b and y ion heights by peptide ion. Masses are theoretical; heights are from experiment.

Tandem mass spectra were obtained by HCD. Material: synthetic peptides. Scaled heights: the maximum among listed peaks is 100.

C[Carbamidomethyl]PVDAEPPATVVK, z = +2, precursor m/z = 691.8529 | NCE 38
147.113 21 y1
246.181 21 y2
258.091 16 b2
345.250 7 y3
356.224 3 y7 2+
357.159 62 b3
446.297 11 y4
472.186 17 b4
517.334 2 y5
543.223 9 b5
614.387 16 y6
672.266 23 b6
711.440 100 y7
769.319 5 b7
840.483 4 y8
911.520 8 y9
937.408 3 b9
1026.547 14 y10
1038.456 3 b10
1125.615 5 y11

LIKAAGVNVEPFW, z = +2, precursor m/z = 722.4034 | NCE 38
205.097 70 y1
227.175 9 b2
352.166 100 y2
355.270 5 b3
384.242 7 b8 2+
426.307 17 b4
433.777 2 b9 2+
449.218 53 y3
497.345 10 b5
554.366 5 b6
578.261 1 y4
653.434 11 b7
767.477 17 b8
866.546 5 b9
995.588 6 b10

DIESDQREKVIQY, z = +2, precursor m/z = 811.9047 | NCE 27
182.081 9 y1
229.118 70 b2
310.140 96 y2
358.161 36 b3
423.224 38 y3
445.193 8 b4
522.292 8 y4
532.298 33 y8 2+
551.262 13 b9 2+
560.220 8 b5
589.812 7 y9 2+
600.796 78 b10 2+
633.328 37 y10 2+
650.387 10 y5
657.338 54 b11 2+
688.278 3 b6
697.849 39 y11 2+
721.368 95 b12 2+
754.391 37 y12 2+
844.380 14 b7
935.531 6 y7
973.422 25 b8
1063.589 17 y8
1101.517 55 b9
1178.616 8 y9
1200.585 85 b10
1265.648 18 y10
1313.670 100 b11
1394.691 15 y11

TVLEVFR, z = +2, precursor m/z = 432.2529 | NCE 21
175.119 1 y1
201.123 40 b2
314.207 3 b3
322.187 2 y2
332.195 9 y5 2+
381.729 1 y6 2+
421.256 9 y3
443.250 1 b4
550.298 18 y4
663.382 100 y5
762.451 2 y6

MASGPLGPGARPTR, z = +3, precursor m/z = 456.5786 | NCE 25
203.085 12 b2
290.117 2 b3
377.720 2 y7 2+
406.230 7 y8 2+
462.772 3 y9 2+
511.299 20 y10 2+
539.809 21 y11 2+
583.325 100 y12 2+
618.844 40 y13 2+

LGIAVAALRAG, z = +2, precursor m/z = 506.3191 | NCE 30
171.113 14 b2
284.197 32 b3
303.178 6 y3
329.206 2 y7 2+
355.234 23 b4
416.262 12 y4
454.302 4 b5
487.299 33 y5
525.340 2 b6
558.336 100 y6
657.404 67 y7
728.441 78 y8
841.525 5 y9
898.547 15 y10

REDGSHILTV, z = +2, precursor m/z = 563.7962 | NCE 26
118.086 1 y1
219.134 16 y2
332.218 8 y3
341.649 58 b6 2+
398.191 100 b7 2+
401.178 4 b3
445.302 1 y4
454.733 87 b8 2+
505.257 52 b9 2+
545.231 3 b5
682.290 40 b6
795.374 30 b7
908.458 13 b8

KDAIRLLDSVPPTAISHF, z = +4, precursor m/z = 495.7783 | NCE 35
166.086 37 y1
244.129 8 b2
252.134 7 y4 2+
287.653 2 y5 2+
292.679 2 b5 2+
303.145 48 y2
315.166 2 b3
338.198 3 b9 3+
349.221 1 b6 2+
386.703 19 y7 2+
390.177 45 y3
405.763 10 b7 2+
428.250 1 b4
435.229 58 y8 2+
463.277 32 b8 2+
503.261 19 y4
506.793 100 b9 2+
528.280 2 y10 2+
556.327 98 b10 2+
574.298 24 y5
584.352 3 b5
604.854 4 b11 2+
675.346 16 y6
697.436 2 b6
772.399 23 y7
810.520 3 b7
869.452 3 y8
925.547 6 b8
1012.579 17 b9
1111.647 5 b10